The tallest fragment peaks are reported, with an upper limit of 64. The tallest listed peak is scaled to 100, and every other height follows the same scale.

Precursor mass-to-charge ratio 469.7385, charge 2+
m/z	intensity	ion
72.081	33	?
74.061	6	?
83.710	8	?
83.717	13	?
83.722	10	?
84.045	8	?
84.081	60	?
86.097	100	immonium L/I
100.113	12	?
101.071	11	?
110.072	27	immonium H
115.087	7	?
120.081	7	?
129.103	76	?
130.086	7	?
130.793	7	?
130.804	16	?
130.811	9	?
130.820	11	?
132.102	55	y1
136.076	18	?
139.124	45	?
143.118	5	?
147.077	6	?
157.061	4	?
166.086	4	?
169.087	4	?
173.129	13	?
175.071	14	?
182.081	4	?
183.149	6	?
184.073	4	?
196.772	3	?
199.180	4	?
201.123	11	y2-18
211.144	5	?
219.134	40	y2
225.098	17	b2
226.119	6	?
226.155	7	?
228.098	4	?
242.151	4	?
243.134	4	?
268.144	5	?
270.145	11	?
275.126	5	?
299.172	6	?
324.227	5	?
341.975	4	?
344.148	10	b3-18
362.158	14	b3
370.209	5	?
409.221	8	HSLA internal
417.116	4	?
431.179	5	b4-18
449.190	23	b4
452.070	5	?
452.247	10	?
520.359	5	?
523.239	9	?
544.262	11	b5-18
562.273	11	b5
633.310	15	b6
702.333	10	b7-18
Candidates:
#1 SHHSLASSL (99%)
Molecular formula: C39H63N13O14; Mass error: +0.7 ppm; Intensity explained: 40%; Backbone bonds with an ion: 7 of 8; Protein: Segment polarity protein dishevelled homolog DVL-3 (DVL3, Q92997); Protein positions: 636-644; Observed mass: 937.462 Da; Order not fixed by the main ion series: S1-H2

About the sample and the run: The sample under study is from Homo sapiens. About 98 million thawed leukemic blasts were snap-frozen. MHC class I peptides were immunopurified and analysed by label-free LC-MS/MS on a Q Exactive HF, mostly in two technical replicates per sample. Recorded for this sample: material: leukemic blasts; clinical group: acute myeloid leukemia; extract: MHC class I peptides. Enzyme: none (no digestion step). Instrument: Q Exactive HF.